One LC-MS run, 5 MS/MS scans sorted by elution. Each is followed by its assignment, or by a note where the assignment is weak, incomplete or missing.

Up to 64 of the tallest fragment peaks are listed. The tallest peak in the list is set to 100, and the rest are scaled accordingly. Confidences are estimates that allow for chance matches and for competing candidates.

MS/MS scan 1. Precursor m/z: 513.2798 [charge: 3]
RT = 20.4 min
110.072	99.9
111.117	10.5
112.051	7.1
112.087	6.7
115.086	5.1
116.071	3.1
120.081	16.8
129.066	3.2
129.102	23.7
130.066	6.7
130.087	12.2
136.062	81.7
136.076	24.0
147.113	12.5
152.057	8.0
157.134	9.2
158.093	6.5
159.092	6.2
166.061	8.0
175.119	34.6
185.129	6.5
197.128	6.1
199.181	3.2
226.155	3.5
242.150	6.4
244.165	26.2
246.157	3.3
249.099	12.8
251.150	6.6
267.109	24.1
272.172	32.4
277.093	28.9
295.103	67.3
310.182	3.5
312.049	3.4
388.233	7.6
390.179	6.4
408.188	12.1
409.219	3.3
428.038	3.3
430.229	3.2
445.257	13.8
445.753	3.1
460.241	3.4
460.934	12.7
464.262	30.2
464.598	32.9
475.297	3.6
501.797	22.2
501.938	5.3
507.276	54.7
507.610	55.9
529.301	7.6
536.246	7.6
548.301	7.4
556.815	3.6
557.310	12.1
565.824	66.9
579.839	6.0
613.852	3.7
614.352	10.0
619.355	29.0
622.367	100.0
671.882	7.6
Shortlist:
#1 [Formyl]-EHLQLNRPIYAR	about even
Matched peaks:
m/z 175.12: y(1)
m/z 246.16: y(2)
m/z 409.22: y(3)
m/z 619.36: y(5)
m/z 310.18: y(5)²⁺
m/z 388.23: y(6)²⁺
m/z 445.26: y(7)²⁺
m/z 501.80: y(8)²⁺
m/z 565.82: y(9)²⁺
m/z 622.37: y(10)²⁺
m/z 460.93: y(11)³⁺
m/z 295.10: b(2)
m/z 408.19: b(3)
m/z 536.25: b(4)
m/z 460.24: b(7)²⁺
m/z 158.09: y(1)-NH3
m/z 557.31: y(9)-NH3²⁺
m/z 613.85: y(10)-NH3²⁺
m/z 277.09: b(2)-H2O
m/z 390.18: b(3)-H2O
m/z 267.11: a(2)
m/z 507.28: parent-H2O³⁺
m/z 242.15: LQ internal
m/z 251.15: HL internal
m/z 110.07: Imm-H
m/z 112.09: Imm-R-NH3
m/z 136.08: Imm-Y
m/z 507.61: parent-H2O³⁺+i

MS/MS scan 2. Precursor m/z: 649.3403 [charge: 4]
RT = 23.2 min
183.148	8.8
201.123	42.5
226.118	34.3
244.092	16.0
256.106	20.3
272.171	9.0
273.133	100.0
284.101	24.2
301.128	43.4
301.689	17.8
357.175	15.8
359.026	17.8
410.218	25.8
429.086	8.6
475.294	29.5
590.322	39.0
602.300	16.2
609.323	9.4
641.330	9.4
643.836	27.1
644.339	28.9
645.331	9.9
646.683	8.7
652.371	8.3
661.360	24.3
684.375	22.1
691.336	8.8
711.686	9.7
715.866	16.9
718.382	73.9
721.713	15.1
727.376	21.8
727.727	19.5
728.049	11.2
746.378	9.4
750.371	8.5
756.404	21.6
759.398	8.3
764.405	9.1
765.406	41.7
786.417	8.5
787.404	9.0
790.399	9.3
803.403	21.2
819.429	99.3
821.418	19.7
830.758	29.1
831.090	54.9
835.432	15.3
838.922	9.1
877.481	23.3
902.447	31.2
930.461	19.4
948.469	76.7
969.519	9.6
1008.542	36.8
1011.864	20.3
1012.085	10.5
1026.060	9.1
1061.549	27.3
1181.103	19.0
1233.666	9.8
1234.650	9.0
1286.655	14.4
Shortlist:
#1 NWNELIRPEK[Formyl]PQIETGADATRK	highly likely
Mods: formylation on K10
Monoisotopic mass: 2593.3249 Da
Explained intensity: 55%
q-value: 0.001
Source protein: DNA-directed RNA polymerase subunit alpha (rpoA, B8H4F8)
Location: 5-26
Order taken from the database: N1-W2, N3-E4, I6-K10, P11-Q12, A19-K22
Matched peaks:
m/z 475.29: y(4)
m/z 590.32: y(5)
m/z 661.36: y(6)
m/z 718.38: y(7)
m/z 819.43: y(8)
m/z 410.22: y(8)²⁺
m/z 948.47: y(9)
m/z 1061.55: y(10)
m/z 1286.66: y(12)
m/z 643.84: y(12)²⁺
m/z 969.52: y(17)²⁺
m/z 646.68: y(17)³⁺
m/z 1026.06: y(18)²⁺
m/z 684.38: y(18)³⁺
m/z 765.41: y(20)³⁺
m/z 301.13: b(2)
m/z 645.33: b(16)³⁺
m/z 644.34: y(6)-NH3
m/z 930.46: y(9)-H2O
m/z 284.10: b(2)-NH3
m/z 273.13: a(2)
m/z 226.12: PQ internal
m/z 244.09: NE internal
m/z 357.18: NEL internal

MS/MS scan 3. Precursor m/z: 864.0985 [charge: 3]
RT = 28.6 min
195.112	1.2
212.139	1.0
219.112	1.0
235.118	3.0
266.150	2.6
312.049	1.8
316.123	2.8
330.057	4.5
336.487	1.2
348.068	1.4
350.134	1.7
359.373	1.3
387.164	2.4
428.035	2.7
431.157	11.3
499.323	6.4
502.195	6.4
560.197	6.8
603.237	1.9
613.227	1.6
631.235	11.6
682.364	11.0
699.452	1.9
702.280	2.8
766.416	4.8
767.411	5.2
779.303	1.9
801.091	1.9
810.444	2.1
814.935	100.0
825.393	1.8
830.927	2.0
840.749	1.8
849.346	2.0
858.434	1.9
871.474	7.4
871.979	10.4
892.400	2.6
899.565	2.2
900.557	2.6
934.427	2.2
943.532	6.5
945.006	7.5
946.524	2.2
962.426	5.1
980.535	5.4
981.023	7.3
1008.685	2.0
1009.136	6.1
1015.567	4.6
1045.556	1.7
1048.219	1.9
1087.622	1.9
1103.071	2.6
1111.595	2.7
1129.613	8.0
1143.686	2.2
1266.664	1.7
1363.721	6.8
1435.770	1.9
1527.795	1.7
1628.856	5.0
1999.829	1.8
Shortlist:
#1 APW[Dioxidation]DEAFLPPAPHWQGASQALIR	highly likely
Mods: dioxidation on W3
Monoisotopic mass: 2589.2765 Da
Explained intensity: 73%
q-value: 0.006
Source protein: Peptidase, M14 family (CCNA_00313, A0A0H3C5L8)
Location: 27-49
Order taken from the database: A1-W3, P10-A11, Q15-R23
Matched peaks:
m/z 943.53: y(9)
m/z 1129.61: y(10)
m/z 1266.66: y(11)
m/z 1363.72: y(12)
m/z 682.36: y(12)²⁺
m/z 766.42: y(14)²⁺
m/z 1628.86: y(15)
m/z 814.94: y(15)²⁺
m/z 871.47: y(16)²⁺
m/z 945.01: y(17)²⁺
m/z 980.54: y(18)²⁺
m/z 387.16: b(3)
m/z 502.20: b(4)
m/z 631.24: b(5)
m/z 702.28: b(6)
m/z 849.35: b(7)
m/z 962.43: b(8)
m/z 1111.60: y(10)-H2O
m/z 613.23: b(5)-H2O
m/z 603.24: a(5)
m/z 934.43: a(8)
m/z 858.43: parent-NH3³⁺
m/z 195.11: PP internal
m/z 219.11: AF internal
m/z 235.12: PH internal
m/z 266.15: PPA internal
m/z 431.16: PW[Dioxidation]D internal
m/z 560.20: PW[Dioxidation]DE internal
m/z 871.98: y(16)²⁺+i

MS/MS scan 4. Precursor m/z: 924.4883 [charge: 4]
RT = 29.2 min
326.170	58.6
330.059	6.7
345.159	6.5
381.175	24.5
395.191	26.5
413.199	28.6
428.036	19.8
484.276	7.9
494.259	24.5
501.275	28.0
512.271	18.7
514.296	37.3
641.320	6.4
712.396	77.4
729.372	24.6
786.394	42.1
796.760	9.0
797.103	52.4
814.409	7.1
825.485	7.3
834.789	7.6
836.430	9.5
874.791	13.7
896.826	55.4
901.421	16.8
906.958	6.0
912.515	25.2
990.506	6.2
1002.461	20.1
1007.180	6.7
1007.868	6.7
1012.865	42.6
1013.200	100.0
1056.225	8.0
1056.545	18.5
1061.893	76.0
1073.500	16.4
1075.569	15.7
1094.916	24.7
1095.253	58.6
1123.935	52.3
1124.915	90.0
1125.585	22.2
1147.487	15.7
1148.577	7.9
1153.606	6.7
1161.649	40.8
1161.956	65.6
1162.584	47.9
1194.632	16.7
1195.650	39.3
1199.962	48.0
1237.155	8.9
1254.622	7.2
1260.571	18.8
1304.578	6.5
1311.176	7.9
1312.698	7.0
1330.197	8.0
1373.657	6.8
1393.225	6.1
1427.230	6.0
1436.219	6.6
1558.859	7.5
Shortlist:
#1 PDLSVFPITQRW[Dioxidation]PAERPDQIQLYSLPTPNGVK	less likely
Matched peaks:
m/z 514.30: y(5)
m/z 712.40: y(7)
m/z 825.49: y(8)
m/z 912.52: y(9)
m/z 1075.57: y(10)
m/z 814.41: y(21)³⁺
m/z 1012.87: y(26)³⁺
m/z 1061.89: y(27)³⁺
m/z 1094.92: y(28)³⁺
m/z 1123.94: y(29)³⁺
m/z 1199.96: y(31)³⁺
m/z 326.17: b(3)
m/z 413.20: b(4)
m/z 512.27: b(5)
m/z 836.43: b(21)³⁺
m/z 395.19: b(4)-H2O
m/z 494.26: b(5)-H2O
m/z 641.32: b(6)-H2O
m/z 1427.23: b(24)-NH3²⁺
m/z 484.28: a(5)
m/z 1013.20: y(26)³⁺+i
m/z 1095.25: y(28)³⁺+i

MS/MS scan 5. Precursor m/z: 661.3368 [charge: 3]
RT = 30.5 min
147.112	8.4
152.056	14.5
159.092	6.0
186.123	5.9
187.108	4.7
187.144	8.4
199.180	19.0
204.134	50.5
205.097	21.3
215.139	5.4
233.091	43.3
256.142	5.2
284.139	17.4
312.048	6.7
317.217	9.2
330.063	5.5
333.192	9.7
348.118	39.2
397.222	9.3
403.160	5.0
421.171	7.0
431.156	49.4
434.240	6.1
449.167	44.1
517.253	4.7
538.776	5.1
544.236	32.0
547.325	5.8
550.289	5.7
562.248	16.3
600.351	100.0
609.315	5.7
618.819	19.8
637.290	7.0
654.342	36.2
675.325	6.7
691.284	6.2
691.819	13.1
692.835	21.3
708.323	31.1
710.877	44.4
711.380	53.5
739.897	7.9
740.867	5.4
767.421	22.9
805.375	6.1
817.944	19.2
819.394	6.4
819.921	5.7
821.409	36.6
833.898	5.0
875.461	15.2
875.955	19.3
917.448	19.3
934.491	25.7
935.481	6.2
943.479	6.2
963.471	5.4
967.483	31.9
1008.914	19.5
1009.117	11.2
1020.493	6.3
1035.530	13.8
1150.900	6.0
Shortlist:
#1 [Formyl]-GFDTLLAHRPMDPWLGK	highly likely
Mods: formylation on the N-terminus
Monoisotopic mass: 1980.9880 Da
Explained intensity: 67%
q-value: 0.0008
Source protein: Dihydroorotase (CCNA_02526, A0A0H3CAV9)
Location: 179-195
Order taken from the database: G1-F2, P10-D12, P13-W14
Matched peaks:
m/z 147.11: y(1)
m/z 204.13: y(2)
m/z 317.22: y(3)
m/z 600.35: y(5)
m/z 943.48: y(8)
m/z 550.29: y(9)²⁺
m/z 618.82: y(10)²⁺
m/z 654.34: y(11)²⁺
m/z 710.88: y(12)²⁺
m/z 767.42: y(13)²⁺
m/z 817.94: y(14)²⁺
m/z 875.46: y(15)²⁺
m/z 233.09: b(2)
m/z 348.12: b(3)
m/z 449.17: b(4)
m/z 562.25: b(5)
m/z 675.33: b(6)
m/z 691.82: b(12)²⁺
m/z 186.12: y(2)-H2O
m/z 187.11: y(2)-NH3
m/z 431.16: b(4)-H2O
m/z 544.24: b(5)-H2O
m/z 205.10: a(2)
m/z 421.17: a(4)
m/z 187.14: TL-CO internal
m/z 215.14: TL internal
m/z 256.14: PW-CO internal
m/z 284.14: PW internal
m/z 397.22: PWL internal
m/z 159.09: Imm-W
m/z 711.38: y(12)²⁺+i
m/z 875.96: y(15)²⁺+i

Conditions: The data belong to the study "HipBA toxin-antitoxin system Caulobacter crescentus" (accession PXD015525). The sample derives from Caulobacter vibrioides NA1000. Recorded for this sample: strain: NA1000; material: cells; genotype: wild type; time: exponential phase; medium: PYE; extract: SCX fraction, IMAC phosphopeptide enrichment. Digestion: trypsin. Mass spectrometer Q Exactive, fragmentation HCD.